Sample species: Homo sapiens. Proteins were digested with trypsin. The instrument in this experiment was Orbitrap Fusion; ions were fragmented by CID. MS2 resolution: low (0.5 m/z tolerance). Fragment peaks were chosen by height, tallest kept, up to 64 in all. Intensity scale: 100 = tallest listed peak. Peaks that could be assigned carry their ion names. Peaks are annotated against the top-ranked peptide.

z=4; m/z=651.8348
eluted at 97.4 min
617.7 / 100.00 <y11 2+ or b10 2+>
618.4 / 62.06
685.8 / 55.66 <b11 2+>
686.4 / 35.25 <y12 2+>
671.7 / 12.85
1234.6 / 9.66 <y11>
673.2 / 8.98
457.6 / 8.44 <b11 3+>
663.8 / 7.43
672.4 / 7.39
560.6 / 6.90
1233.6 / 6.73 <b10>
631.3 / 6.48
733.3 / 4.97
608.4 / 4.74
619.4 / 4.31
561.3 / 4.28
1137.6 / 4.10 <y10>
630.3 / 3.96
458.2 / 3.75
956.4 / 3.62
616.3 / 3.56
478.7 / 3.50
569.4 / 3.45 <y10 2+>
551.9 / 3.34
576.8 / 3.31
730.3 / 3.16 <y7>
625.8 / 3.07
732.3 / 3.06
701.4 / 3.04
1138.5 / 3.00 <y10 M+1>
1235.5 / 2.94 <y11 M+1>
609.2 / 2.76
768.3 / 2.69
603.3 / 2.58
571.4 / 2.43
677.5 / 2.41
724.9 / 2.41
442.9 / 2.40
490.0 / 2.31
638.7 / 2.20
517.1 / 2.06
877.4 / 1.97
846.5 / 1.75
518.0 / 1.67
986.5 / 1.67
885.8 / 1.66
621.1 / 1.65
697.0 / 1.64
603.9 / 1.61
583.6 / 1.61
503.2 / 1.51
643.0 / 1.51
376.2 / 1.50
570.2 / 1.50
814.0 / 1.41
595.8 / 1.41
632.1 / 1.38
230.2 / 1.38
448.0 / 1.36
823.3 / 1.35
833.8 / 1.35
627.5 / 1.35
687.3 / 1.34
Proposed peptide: (+229.16)-REEAGGGFSLHPPYFNLAEGAR
Estimated probability: 99%
Elemental formula: C114[13C]4H175N32[15N]O34
Cleavages seen: 4 of 21
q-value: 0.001
Source protein: Laminin subunit alpha-5 (LAMA5, O15230)
Position in protein: 36-57
Observed mass: 2603.310 Da